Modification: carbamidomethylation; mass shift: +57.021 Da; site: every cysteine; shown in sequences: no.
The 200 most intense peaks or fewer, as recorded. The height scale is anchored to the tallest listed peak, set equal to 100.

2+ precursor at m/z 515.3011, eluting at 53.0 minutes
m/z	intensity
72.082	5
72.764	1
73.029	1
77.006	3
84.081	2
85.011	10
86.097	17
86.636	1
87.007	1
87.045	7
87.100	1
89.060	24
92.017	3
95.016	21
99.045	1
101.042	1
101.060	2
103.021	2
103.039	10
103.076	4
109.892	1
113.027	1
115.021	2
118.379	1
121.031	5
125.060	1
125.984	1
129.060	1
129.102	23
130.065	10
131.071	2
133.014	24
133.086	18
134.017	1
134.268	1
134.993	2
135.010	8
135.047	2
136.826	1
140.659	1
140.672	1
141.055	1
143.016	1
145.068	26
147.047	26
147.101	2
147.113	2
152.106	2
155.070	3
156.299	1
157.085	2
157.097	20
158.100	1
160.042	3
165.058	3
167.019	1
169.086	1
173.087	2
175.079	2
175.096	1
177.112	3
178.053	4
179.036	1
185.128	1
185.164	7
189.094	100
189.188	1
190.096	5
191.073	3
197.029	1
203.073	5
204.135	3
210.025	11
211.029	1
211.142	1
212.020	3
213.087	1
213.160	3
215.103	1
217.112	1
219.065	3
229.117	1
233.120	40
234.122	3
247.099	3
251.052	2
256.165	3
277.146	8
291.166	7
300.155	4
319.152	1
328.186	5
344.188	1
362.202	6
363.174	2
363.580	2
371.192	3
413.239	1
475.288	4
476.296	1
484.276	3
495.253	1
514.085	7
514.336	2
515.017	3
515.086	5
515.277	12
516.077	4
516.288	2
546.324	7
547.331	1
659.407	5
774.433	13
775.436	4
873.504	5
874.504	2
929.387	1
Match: (+43.01)-LVDLALASGK (prob. 90%)
Modified residues: carbamylation on the N-terminus
Chemical formula: C45H80N12O15
Calculated mass: 1028.5866 Da
Cleavages seen: 9 of 9
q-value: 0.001
Marked peaks: {"147.113": "y(1)", "204.135": "y(2)", "291.166": "y(3)", "362.202": "y(4)", "475.288": "y(5)", "546.324": "y(6)", "659.407": "y(7)", "774.433": "y(8)", "873.504": "y(9)", "157.097": "b(1)", "256.165": "b(2)", "371.192": "b(3)", "484.276": "b(4)", "344.188": "y(4)-H2O", "129.102": "a(1)", "300.155": "int(DLA)", "328.186": "int(VDL)", "413.239": "int(DLAL)", "72.082": "imm. V", "84.081": "imm. K-NH3", "86.097": "imm. L/I", "158.100": "b(1) iso1", "476.296": "y(5) iso1", "547.331": "y(6) iso1", "775.436": "y(8) iso1", "874.504": "y(9) iso1"}

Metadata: The material is from Arabidopsis thaliana. Sample details: strain: Col-0; material: seedlings; time: 2 weeks old. Peptides were generated by digestion with trypsin. How were the spectra acquired? On Q Exactive, using HCD.